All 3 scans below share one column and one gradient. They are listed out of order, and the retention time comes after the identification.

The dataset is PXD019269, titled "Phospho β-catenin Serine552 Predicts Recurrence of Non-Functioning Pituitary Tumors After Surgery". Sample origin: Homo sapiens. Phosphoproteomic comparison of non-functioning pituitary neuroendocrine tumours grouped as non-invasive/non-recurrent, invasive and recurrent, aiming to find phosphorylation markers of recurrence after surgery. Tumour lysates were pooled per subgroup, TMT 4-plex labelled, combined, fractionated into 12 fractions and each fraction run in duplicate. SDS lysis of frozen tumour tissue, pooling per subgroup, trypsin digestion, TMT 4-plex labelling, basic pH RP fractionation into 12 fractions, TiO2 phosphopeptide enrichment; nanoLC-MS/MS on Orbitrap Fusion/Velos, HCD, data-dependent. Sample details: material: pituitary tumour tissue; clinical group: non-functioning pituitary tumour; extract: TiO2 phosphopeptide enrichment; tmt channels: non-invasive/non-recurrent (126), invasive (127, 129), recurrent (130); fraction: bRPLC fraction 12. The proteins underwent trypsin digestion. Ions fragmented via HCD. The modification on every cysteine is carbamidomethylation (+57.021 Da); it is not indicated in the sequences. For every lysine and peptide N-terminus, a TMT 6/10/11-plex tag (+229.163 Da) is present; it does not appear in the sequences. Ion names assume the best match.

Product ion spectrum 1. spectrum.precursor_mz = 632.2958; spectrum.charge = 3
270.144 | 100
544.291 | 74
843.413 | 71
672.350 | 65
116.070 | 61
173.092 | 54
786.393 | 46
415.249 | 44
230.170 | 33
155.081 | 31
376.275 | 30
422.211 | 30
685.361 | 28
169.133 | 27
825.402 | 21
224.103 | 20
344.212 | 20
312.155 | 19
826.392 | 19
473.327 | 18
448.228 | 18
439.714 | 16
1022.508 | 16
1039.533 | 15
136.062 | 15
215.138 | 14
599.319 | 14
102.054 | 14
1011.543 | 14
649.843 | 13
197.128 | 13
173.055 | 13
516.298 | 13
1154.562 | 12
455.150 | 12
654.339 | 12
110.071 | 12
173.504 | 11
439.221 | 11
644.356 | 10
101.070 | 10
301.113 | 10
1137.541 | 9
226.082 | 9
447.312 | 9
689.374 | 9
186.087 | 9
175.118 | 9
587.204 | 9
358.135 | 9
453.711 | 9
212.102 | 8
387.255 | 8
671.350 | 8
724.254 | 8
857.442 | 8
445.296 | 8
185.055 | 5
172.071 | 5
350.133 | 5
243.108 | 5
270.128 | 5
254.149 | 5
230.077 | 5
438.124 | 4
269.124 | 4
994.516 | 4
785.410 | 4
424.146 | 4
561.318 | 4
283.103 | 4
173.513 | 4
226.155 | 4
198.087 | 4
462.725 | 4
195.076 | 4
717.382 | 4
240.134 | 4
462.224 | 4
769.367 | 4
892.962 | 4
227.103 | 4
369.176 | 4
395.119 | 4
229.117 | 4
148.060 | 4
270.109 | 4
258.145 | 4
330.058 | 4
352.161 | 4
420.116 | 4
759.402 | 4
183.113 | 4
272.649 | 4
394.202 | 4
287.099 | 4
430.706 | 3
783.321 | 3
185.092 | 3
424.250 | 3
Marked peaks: y1 +P at 116.070; y2 +G at 173.092; y3 +P at 270.144; b1 +N at 344.212; b2 +A at 415.249; b3 +E at 544.291; b4 +Q at 672.350; b5 +N at 786.393; b6 +G at 843.413; b8 +PV at 1039.533; b9 +D at 1154.562; y2-H2O at 155.081; b4-H2O at 654.339; b5-NH3 at 769.367; b6-H2O at 825.402; b6-NH3 at 826.392; b8-NH3 at 1022.508; b9-NH3 at 1137.541; a2 at 387.255; a3 at 516.298; a4 at 644.356; a8 at 1011.543; int(PV-CO) at 169.133; int(NG) at 172.071; int(DG) at 173.055; int(GQ) at 186.087; int(PV) at 197.128; int(NP) at 212.102; int(DN) at 230.077; int(QN) at 243.108; int(GPV) at 254.149; int(NGP) at 269.124; int(GDN) at 287.099; int(DGQ) at 301.113; int(PVD) at 312.155; int(DGQG) at 358.135; int(GPVD) at 369.176; immonium Q at 101.070; immonium E at 102.054; whole tag at 230.170
First choice: NAEQNGPVDGQGDNPGP - confident
tR = 23.6 min

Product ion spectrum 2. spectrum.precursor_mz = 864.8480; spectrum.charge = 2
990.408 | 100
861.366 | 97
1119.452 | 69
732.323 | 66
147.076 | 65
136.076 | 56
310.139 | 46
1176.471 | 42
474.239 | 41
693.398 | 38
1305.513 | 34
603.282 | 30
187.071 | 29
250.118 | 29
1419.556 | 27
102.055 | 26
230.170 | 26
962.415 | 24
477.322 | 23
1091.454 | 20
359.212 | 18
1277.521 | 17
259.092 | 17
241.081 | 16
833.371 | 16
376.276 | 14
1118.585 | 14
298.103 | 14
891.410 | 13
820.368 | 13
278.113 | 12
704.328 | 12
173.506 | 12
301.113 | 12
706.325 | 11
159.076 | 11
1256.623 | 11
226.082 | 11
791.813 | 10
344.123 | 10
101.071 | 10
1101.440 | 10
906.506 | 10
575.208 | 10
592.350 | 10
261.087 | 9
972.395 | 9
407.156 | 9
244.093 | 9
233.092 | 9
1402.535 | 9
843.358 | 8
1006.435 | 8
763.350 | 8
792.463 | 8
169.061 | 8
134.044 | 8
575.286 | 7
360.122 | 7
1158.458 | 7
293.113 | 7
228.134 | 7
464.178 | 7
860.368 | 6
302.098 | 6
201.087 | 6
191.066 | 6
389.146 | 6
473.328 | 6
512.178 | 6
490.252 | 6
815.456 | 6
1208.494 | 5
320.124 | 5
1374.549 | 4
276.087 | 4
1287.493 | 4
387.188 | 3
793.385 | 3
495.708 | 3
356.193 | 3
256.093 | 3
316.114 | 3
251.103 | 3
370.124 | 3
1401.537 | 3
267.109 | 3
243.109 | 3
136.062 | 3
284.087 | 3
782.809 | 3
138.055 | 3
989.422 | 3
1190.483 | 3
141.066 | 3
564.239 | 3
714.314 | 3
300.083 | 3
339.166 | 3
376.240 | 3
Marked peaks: y1 +Q at 147.076; y2 +Y at 310.139; b1 +E at 359.212; b2 +D at 474.239; b3 +E at 603.282; b4 +E at 732.323; b5 +E at 861.366; b6 +E at 990.408; b7 +E at 1119.452; b8 +G at 1176.471; b9 +E at 1305.513; b10 +N at 1419.556; y2-NH3 at 293.113; y3-NH3 at 407.156; b4-H2O at 714.314; b5-H2O at 843.358; b6-H2O at 972.395; b7-H2O at 1101.440; b8-H2O at 1158.458; b9-H2O at 1287.493; b10-H2O at 1401.537; b10-NH3 at 1402.535; a3 at 575.286; a4 at 704.328; a5 at 833.371; a6 at 962.415; a7 at 1091.454; a9 at 1277.521; int(EG-CO) at 159.076; int(EG-H2O) at 169.061; int(EG) at 187.071; int(EN-H2O) at 226.082; int(EE-H2O) at 241.081; int(EN) at 244.093; int(NY-CO) at 250.118; int(EE) at 259.092; int(NY) at 278.113; int(EEG-H2O) at 298.103; int(GEN) at 301.113; int(EEG) at 316.114; int(GENY) at 464.178; immonium Q at 101.071; immonium E at 102.055; immonium Y at 136.076; whole tag at 230.170
First choice: EDEEEEEGENYQ - confident
tR = 22.6 min

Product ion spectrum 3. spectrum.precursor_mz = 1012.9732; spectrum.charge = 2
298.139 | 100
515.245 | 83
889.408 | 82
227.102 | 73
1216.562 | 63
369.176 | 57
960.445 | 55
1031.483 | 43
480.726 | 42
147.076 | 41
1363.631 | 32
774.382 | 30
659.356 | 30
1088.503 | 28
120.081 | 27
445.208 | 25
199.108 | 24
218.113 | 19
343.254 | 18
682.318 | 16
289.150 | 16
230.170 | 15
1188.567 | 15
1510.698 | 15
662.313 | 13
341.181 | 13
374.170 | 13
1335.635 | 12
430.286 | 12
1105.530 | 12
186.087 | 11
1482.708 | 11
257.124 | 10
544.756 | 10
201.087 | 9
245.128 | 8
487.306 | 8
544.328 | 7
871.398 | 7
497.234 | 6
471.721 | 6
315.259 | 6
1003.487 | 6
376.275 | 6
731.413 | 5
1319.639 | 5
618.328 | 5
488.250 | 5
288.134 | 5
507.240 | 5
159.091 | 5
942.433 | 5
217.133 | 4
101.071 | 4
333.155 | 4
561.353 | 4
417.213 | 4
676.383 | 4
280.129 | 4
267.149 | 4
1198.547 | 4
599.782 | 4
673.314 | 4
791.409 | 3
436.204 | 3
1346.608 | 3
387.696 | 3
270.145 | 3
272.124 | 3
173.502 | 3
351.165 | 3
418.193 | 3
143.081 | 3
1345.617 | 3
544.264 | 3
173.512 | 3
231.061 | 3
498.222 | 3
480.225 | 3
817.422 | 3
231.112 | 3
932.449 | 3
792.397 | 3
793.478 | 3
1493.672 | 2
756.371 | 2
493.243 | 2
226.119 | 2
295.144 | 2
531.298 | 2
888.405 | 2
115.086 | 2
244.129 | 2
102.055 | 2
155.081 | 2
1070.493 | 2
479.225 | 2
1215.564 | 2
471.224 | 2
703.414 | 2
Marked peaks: y1 +Q at 147.076; y2 +A at 218.113; y3 +A at 289.150; y4 +E at 418.193; y5 +P at 515.245; y6 +F at 662.313; b1 +L at 343.254; b2 +S at 430.286; b3 +G at 487.306; b4 +G at 544.328; b5 +D at 659.356; b6 +D at 774.382; b7 +D at 889.408; b8 +A at 960.445; b9 +A at 1031.483; b10 +G at 1088.503; b11 +Q at 1216.562; b12 +F at 1363.631; b13 +F at 1510.698; y2-NH3 at 201.087; y3-NH3 at 272.124; y5-H2O at 497.234; y5-NH3 at 498.222; b6-H2O at 756.371; b7-H2O at 871.398; b8-H2O at 942.433; b10-H2O at 1070.493; b11-H2O at 1198.547; b12-H2O at 1345.617; b12-NH3 at 1346.608; b13-NH3 at 1493.672; a1 at 315.259; a8 at 932.449; a9 at 1003.487; a11 at 1188.567; a12 at 1335.635; a13 at 1482.708; int(AA-CO) at 115.086; int(AA) at 143.081; int(GQ) at 186.087; int(PE-CO) at 199.108; int(FP-CO) at 217.133; int(PE) at 227.102; int(DD) at 231.061; int(FP) at 245.128; int(AGQ) at 257.124; int(FF-CO) at 267.149; int(PEA-H2O) at 280.129; int(FF) at 295.144; int(PEA) at 298.139; int(GQF) at 333.155; int(PEAA) at 369.176; int(FPE) at 374.170; int(FPEA) at 445.208; int(GQFF) at 480.225; immonium Q at 101.071; immonium E at 102.055; immonium F at 120.081; whole tag at 230.170
First choice: LSGGDDDAAGQFFPEAAQ - confident
tR = 56.1 min